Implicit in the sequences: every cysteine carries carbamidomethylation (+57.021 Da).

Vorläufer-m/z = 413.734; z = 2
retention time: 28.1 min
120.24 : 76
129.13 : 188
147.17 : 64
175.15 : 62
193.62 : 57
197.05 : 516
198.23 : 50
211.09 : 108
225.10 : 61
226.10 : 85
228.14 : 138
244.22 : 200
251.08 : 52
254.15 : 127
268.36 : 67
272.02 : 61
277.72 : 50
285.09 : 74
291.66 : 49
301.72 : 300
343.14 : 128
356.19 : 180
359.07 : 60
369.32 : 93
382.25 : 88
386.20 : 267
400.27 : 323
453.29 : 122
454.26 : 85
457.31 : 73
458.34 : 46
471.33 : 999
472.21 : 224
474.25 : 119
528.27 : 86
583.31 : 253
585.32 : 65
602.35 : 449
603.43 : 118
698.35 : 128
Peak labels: 147.17 [y1 +K], 244.22 [y2 +P], 400.27 [y3 +R], 471.33 [y4 +A], 602.35 [y5 +M], 301.72 [y5(2+)], 225.10 [b2 +[Gln->pyro-Glu]-QL], 356.19 [b3 +M], 583.31 [b5 +AR], 129.13 [y1-H2O], 226.10 [y2-H2O], 382.25 [y3-H2O], 453.29 [y4-H2O], 585.32 [y5-NH3], 197.05 [a2], 472.21 [y4+i], 603.43 [y5+i]
ID: [Gln->pyro-Glu]-QLMARPK
Confidence: confident, 99%
Monoisotopic mass: 825.4531 Da; Explained intensity: 67%; Bonds covered: 5 of 6; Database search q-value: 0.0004; Protein: Alcohol dehydrogenase (adhA, Q49134); Protein's organism: Methylorubrum extorquens

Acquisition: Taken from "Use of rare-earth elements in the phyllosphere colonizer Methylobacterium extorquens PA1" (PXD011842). The sample was obtained from Methylorubrum extorquens PA1. The sample: strain: PA1; material: bacterial cells. Peptides were generated by digestion with trypsin. Note that the data were acquired on Orbitrap Fusion with HCD fragmentation. Fragment masses are of low resolution, good to about 0.5 m/z.